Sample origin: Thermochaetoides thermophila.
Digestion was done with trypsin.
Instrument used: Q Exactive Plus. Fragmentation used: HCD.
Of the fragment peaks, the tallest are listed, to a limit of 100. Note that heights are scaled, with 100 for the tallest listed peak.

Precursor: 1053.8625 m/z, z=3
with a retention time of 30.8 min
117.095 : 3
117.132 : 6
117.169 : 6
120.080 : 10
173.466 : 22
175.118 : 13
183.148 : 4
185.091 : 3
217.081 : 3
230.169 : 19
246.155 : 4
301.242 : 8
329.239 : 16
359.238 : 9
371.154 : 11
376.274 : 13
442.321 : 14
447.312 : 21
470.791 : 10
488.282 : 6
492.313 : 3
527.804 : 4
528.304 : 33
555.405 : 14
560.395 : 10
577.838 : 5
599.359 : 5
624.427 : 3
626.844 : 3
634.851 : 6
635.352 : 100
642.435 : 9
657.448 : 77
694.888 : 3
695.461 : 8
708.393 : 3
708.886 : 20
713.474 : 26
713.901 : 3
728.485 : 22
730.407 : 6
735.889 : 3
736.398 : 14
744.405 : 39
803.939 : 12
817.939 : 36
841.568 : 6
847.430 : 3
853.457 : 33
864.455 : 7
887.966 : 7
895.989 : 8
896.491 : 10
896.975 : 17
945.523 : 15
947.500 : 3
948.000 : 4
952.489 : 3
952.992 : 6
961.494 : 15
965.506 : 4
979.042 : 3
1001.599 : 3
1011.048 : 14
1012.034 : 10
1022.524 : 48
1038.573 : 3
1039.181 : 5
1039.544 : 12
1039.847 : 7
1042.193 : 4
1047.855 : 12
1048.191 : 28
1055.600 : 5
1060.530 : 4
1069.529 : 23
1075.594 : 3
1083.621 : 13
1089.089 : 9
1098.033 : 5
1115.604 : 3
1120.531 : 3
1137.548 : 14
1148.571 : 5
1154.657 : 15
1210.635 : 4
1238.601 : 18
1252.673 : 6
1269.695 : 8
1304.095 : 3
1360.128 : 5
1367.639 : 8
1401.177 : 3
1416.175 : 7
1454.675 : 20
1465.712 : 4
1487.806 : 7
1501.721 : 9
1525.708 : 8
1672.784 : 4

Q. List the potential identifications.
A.
  (+229.16)-VIINRDDVDFAFASETDGTQTFELAR | 0.99

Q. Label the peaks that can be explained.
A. 120.08 F immonium | 175.12 y1 | 217.08 internal SE | 230.17 tag ion | 246.16 y2 | 301.24 a1 | 329.24 b1 | 359.24 y3 | 442.32 b2 | 470.79 b6^2+ | 488.28 y4 | 528.30 b7^2+ | 555.41 b3 | 577.84 b8^2+ | 626.84 b9-NH3^2+ | 635.35 y5 | 708.89 b10^2+ | 735.89 b11-NH3^2+ | 736.40 y6 | 744.41 b11^2+ | 817.94 b12^2+ | 847.43 y7-NH3 | 853.46 b13^2+ | 864.46 y7 | 887.97 b14-H2O^2+ | 896.98 b14^2+ | 947.50 y8-H2O | 952.49 b15-H2O^2+ | 952.99 b15-H2O^2+ isotope | 961.49 b15^2+ | 965.51 y8 | 1022.52 y9 | 1038.57 b7-NH3 | 1047.86 parent-H2O^3+ | 1048.19 parent-NH3^3+ | 1055.60 b7 | 1060.53 b17-H2O^2+ | 1069.53 b17^2+ | 1098.03 b18^2+ | 1120.53 y10-NH3 | 1137.55 y10 | 1148.57 b19^2+ | 1238.60 y11 | 1252.67 b9-NH3 | 1269.70 b9 | 1367.64 y12 | 1401.18 b23^2+ | 1416.18 y25^2+ | 1454.68 y13 | 1487.81 b11 | 1525.71 y14 | 1672.78 y15